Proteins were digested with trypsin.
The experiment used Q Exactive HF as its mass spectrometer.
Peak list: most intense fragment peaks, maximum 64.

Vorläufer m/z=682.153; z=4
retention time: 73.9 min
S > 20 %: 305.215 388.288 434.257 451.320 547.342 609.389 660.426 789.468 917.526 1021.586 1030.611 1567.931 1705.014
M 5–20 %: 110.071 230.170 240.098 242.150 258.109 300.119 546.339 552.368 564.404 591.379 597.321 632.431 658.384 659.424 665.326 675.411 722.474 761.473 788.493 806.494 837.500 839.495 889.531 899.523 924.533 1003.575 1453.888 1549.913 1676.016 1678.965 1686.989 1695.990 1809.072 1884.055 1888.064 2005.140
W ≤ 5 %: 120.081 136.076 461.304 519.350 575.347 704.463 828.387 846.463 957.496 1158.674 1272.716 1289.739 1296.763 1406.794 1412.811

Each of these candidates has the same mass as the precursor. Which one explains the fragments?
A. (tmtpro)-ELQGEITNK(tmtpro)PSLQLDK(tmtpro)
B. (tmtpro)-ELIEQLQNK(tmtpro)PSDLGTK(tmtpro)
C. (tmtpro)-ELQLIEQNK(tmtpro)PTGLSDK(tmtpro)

Answer: B

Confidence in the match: confident, 99%
Fragment annotation:
b3+ 660.426
b4+ 789.468
b2+ 547.342
y7+ 1021.586
b5+ 917.526
y3+ 609.389
y1+ 451.320
y9+ 1567.931
tag ion 305.215
b9+ 1705.014
b1+ 434.257
b6+ 1030.611
y10+ 1695.990
y8+ 1453.888
y4+ 722.474
y2+ 552.368
internal PSD 300.119
internal QNK(tmtpro) 675.411
y10-NH3+ 1678.965
internal EQ-H2O 240.098
internal EQ 258.109
y6+ 924.533
y11+ 1809.072
b5-H2O+ 899.523
y9-H2O+ 1549.913
internal QL 242.150
a3+ 632.431
y5+ 837.500
y3-H2O+ 591.379
a5+ 889.531
y7-H2O+ 1003.575
internal LQNK(tmtpro) 788.493
a4+ 761.473
y10-H2O++ 839.495
a2+ 519.350
b7+ 1158.674
y4-H2O+ 704.463
b8+ 1272.716